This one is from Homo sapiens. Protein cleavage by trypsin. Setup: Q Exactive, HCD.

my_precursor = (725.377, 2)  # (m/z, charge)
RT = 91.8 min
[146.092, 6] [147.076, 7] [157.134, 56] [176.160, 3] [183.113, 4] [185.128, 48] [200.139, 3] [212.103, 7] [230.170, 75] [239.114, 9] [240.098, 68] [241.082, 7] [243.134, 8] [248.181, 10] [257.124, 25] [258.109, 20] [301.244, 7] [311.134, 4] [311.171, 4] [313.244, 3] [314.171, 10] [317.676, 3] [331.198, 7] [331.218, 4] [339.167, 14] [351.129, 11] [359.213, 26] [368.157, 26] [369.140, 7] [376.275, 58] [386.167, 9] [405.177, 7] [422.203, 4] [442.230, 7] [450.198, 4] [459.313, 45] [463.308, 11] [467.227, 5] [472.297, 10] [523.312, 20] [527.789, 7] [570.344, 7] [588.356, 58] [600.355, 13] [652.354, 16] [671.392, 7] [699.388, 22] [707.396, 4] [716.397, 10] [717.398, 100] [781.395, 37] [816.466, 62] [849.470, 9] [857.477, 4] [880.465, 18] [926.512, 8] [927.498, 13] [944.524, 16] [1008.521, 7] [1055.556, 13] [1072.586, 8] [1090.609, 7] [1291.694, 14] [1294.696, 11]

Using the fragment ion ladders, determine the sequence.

The neutral mass calculated from the precursor m/z 725.377 and charge 2+ is 1448.739 Da.

Take water plus a proton (19.018) as the start and read the y series from the C-terminus:
y1 376.275: +357.257 = K(+229.16)
y2 523.312: +147.037 = M(+15.99)
y3 652.354: +129.042 = E
y4 781.395: +129.041 = E
y5 880.465: +99.070 = V
y6 1008.521: +128.056 = Q
MH+ minus the last y ion: 441.23 = a gap of unknown composition

Starting from a proton (1.007), the b series reads from the N-terminus:
b2 185.128: +184.121 = a mass that would fit A + L/I
b3 314.171: +129.043 = E
b4 442.230: +128.059 = Q

From these steps alone: <gap 184.121>EQQVEEM(+15.99)K(+229.16).

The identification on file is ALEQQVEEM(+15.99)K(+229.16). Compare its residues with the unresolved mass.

AL weighs 184.121, for the gap of 184.121.
Peptide mass: 1448.738 Da (calculated).

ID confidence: 0.99
Annotation: 157.134 a2 | 185.128 b2 | 230.170 whole tag | 314.171 b3 | 368.157 int EQQ-18 | 376.275 y1 | 386.167 int EQQ | 442.230 b4 | 459.313 y2-64 | 523.312 y2 | 588.356 y3-64 | 652.354 y3 | 717.398 y4-64 | 781.395 y4 | 816.466 y5-64 | 880.465 y5 | 944.524 y6-64 | 1008.521 y6 | 1072.586 y7-64